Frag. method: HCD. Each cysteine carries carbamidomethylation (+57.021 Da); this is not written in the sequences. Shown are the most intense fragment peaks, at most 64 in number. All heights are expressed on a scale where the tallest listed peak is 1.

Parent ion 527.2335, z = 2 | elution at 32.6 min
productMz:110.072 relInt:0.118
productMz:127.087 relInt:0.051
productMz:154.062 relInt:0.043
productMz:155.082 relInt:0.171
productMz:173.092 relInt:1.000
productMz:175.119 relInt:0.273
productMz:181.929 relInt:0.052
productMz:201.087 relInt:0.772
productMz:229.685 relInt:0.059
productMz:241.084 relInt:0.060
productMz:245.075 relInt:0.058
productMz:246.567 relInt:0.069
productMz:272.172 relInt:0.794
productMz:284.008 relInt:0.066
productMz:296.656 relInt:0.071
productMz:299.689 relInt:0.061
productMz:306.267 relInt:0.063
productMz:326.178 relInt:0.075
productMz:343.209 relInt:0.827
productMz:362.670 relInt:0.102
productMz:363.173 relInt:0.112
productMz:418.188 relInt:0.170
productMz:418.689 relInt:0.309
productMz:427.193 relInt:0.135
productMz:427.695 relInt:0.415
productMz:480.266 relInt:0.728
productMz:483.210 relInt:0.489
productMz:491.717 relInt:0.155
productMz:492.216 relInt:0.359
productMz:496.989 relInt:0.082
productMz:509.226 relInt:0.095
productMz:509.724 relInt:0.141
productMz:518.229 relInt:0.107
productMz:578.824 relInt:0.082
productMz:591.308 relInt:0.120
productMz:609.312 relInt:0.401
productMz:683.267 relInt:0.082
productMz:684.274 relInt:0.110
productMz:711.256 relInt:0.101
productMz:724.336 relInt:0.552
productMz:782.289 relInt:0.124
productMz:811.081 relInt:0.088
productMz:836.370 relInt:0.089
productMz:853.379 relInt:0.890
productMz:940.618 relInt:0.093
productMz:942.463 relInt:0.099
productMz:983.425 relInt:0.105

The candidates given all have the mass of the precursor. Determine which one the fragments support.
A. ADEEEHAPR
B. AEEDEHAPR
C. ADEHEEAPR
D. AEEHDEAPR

Option B: AEEDEHAPR. How many b and y ions does each candidate match? 8 for A, 13 for B, 6 for C and 11 for D.

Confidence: 0.99
Peak assignments:
110.072  Imm-H
173.092  a2
175.119  y1
201.087  b2
245.075  int. ED
272.172  y2
326.178  y3-NH3
343.209  y3
362.670  y6++
418.188  y7-H2O++
427.193  y7++
480.266  y4
491.717  y8++
518.229  prec-H2O++
609.312  y5
683.267  a6
711.256  b6
724.336  y6
782.289  b7
853.379  y7